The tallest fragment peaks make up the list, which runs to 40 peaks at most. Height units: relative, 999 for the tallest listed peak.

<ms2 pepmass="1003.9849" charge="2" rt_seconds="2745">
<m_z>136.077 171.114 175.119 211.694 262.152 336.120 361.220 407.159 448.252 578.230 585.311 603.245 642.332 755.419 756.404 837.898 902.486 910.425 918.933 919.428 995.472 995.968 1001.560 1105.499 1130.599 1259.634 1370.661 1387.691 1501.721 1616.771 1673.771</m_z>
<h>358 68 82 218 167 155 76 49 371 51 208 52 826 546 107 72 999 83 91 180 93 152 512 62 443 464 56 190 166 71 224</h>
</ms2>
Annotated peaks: 175.119: y1, 262.152: y2, 361.220: y3, 448.252: y4, 585.311: y5, 642.332: y6, 755.419: y7, 902.486: y8, 1001.560: y9, 1130.599: y10, 1259.634: y11, 1387.691: y12, 1616.771: y14, 1673.771: y15, 918.933: y16(2+), 171.114: b2, 1370.661: y12-NH3, 910.425: y16-NH3(2+), 603.245: b6-NH3, 995.472: precursor-NH3(2+), 336.120: YGD internal, 407.159: AYGD internal, 136.077: Y immonium, 919.428: y16(2+) isotope, 995.968: precursor-NH3(2+) isotope
Top candidate: VAYGDNQEEVFLGHSVSR - 99%
Elemental formula: C87H131N25O30
Theoretical neutral mass: 2005.9494 Da
Error: +2.9 ppm
Intensity explained: 91%
Protein match: ATP-dependent zinc metalloprotease FtsH (ftsH, Q57BI9)
Species: Brucella abortus

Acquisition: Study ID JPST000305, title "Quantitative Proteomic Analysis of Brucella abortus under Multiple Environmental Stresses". Sampled organism(s): Brucella abortus. Sample details: strain: 104-M; material: cells. Peptides were produced with trypsin as the protease. Instrument | Q Exactive.